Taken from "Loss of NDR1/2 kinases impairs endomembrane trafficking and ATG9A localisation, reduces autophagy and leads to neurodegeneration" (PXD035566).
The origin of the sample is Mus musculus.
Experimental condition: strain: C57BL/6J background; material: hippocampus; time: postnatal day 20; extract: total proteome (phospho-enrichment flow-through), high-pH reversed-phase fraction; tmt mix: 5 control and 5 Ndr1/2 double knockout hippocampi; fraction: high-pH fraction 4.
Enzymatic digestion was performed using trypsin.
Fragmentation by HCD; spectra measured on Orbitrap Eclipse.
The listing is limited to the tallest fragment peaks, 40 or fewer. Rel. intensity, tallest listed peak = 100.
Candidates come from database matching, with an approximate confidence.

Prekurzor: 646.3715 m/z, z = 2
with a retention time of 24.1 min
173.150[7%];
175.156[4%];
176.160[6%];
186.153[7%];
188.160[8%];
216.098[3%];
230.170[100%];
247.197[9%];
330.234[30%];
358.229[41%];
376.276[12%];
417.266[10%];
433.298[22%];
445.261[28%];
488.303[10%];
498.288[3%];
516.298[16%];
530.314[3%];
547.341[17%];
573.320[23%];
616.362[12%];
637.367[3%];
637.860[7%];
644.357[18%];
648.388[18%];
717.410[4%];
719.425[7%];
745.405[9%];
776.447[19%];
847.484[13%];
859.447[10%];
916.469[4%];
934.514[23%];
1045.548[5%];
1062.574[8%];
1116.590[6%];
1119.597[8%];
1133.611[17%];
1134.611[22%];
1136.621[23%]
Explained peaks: 376.276 is y1+, 433.298 is y2+, 547.341 is y3+, 648.388 is y4+, 719.425 is y5+, 776.447 is y6+, 847.484 is y7+, 934.514 is y8+, 358.229 is b1+, 445.261 is b2+, 516.298 is b3+, 573.320 is b4+, 644.357 is b5+, 745.405 is b6+, 859.447 is b7+, 916.469 is b8+, 530.314 is y3-NH3+, 498.288 is b3-H2O+, 330.234 is a1+, 417.266 is a2+, 488.303 is a3+, 616.362 is a5+, 717.410 is a6+, 637.367 is prec-H2O++, 637.860 is prec-NH3++, 216.098 is TN internal, 230.170 is whole tag
Leading candidate: (+229.16)-QSAGATNGK(+229.16)
Certainty: 99%
Also possible: none found
Calculated mass: 1290.7298 Da; Precursor error: -1.0 ppm; Intensity explained: 78%; Cleavages seen: 8 of 8; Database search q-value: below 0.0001; Observed mass: 1290.728 Da; Stretches of unproven order: none